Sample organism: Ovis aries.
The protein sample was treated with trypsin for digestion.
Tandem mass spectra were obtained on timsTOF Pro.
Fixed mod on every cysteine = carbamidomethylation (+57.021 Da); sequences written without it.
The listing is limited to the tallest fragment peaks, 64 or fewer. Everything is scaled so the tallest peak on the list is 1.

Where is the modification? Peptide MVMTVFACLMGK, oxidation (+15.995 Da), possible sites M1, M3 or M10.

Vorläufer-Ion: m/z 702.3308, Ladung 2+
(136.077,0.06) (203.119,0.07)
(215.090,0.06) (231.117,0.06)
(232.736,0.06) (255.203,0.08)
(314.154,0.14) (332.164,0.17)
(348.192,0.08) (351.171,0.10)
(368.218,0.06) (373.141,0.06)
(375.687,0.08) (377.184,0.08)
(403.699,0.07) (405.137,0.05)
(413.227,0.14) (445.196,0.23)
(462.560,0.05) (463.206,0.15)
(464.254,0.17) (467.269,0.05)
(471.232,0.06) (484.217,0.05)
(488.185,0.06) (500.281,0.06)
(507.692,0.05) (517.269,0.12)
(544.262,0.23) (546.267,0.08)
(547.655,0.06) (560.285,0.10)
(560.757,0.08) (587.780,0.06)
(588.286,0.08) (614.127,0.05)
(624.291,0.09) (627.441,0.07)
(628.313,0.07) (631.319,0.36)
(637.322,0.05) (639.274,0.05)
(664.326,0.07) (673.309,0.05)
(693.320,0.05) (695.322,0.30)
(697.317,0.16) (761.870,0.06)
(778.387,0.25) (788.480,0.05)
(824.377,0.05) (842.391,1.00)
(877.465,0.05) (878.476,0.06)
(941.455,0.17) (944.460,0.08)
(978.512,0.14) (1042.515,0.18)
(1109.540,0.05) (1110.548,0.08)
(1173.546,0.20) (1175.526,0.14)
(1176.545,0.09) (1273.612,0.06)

Putting the modification on M10 matches y6 at 695.322, y7 at 842.391 and y9 at 1042.515; putting it on M3 does not. The ions y6 at 695.322, y7 at 842.391 and y10 at 1173.546 fit M10 and not M1. site: M10 | peptide: MVMTVFACLM(+15.99)GK.

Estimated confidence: 99%
Identified fragments:
mz,ion
351.171,y3
464.254,y4
624.291,y5
695.322,y6
842.391,y7
941.455,y8
471.232,y8(2+)
1042.515,y9
1173.546,y10
231.117,b2
463.206,b4
560.285,y5-CH4SO
778.387,y7-CH4SO
877.465,y8-CH4SO
978.512,y9-CH4SO
445.196,b4-H2O
544.262,b5-H2O
203.119,a2
693.320,p-H2O(2+)
314.154,internal VMT-H2O
332.164,internal VMT
348.192,internal TVF